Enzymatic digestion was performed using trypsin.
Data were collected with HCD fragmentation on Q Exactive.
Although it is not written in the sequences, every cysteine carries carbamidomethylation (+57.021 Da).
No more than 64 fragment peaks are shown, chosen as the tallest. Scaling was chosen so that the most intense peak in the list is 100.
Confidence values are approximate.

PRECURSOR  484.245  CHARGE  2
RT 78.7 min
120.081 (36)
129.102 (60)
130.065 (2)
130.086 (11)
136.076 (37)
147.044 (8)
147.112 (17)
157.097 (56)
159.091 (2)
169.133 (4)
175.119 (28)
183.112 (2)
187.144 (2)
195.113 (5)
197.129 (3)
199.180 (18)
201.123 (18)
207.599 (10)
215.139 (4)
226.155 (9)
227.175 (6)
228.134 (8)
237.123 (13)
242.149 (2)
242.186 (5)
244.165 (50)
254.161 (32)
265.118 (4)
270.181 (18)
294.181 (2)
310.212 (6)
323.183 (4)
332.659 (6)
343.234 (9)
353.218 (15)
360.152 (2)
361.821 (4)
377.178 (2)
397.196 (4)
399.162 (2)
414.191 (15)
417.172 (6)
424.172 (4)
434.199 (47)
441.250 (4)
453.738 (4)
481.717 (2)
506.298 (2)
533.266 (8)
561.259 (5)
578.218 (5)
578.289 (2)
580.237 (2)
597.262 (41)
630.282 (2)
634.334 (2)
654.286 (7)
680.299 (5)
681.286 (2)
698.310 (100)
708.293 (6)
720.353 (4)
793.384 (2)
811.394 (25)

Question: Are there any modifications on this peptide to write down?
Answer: Yes, record carbamylation on the N-terminus.

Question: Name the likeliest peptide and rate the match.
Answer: [Carbamyl]-LITYGSDR
Probability: 85%

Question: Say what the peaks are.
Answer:
y6	698.310
a1	129.102
b1	157.097
y4	434.199
y5	597.262
imm. Y	136.076
y1	175.119
y7	811.394
b2	270.181
b3-18	353.218
internal TY-28	237.123
a3	343.234
y4-17	417.172
a2	242.186
y6-18	680.299
y7-18(2+)	397.196
internal IT	215.139
internal TY	265.118
internal IT-18	197.129
internal IT-28	187.144
y3-17	360.152
y6-17	681.286
y3	377.178
y5-17	580.237

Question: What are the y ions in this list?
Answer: y1, y3, y4, y5, y6 and y7.

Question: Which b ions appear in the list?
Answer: b1 and b2.